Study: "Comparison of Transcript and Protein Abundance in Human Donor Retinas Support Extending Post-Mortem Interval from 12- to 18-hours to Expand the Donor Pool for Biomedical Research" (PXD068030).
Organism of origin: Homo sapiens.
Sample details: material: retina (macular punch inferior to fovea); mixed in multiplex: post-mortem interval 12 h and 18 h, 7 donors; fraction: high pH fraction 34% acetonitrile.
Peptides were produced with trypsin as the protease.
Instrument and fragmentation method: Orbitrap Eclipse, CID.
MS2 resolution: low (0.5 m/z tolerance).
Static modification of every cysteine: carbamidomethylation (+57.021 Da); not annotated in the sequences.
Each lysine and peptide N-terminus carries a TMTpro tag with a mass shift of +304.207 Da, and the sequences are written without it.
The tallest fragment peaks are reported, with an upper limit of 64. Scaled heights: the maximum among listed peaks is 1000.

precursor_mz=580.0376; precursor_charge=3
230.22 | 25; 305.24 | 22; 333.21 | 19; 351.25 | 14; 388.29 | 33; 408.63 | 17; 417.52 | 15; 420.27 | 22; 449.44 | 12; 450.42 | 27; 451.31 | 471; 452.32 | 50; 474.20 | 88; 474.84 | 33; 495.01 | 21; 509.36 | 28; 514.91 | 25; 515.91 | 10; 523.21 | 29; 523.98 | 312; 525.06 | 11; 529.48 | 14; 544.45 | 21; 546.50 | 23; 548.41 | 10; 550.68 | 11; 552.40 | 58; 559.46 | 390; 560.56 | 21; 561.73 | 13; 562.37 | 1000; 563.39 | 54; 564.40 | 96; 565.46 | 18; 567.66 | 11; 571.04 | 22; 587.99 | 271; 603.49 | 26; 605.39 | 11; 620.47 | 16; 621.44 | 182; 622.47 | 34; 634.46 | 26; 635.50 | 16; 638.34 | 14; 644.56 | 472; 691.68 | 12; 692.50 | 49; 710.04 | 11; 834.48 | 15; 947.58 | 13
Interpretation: N(+0.98)TISLLVAGLK - very strong
PTMs: deamidation on N1
Calculated mass: 1737.0897 Da
Intensity explained: 62%
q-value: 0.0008
Protein match: Cytoplasmic dynein 1 heavy chain 1 (DYNC1H1, Q14204)
Neutral mass: 1737.091 Da
Fragment assignments:
b1: 420.27
y1: 451.31
y1 isotope: 452.32
b6++: 474.20
y7++: 509.36
b7-H2O++: 514.91
b7++: 523.98
y2-H2O: 546.50
b8++: 559.46
y2: 564.40
y2 isotope: 565.46
b9++: 587.99
y3-H2O: 603.49
y3: 621.44
y3 isotope: 622.47
b3: 634.46
b10++: 644.56
y4: 692.50
b5: 834.48
b6: 947.58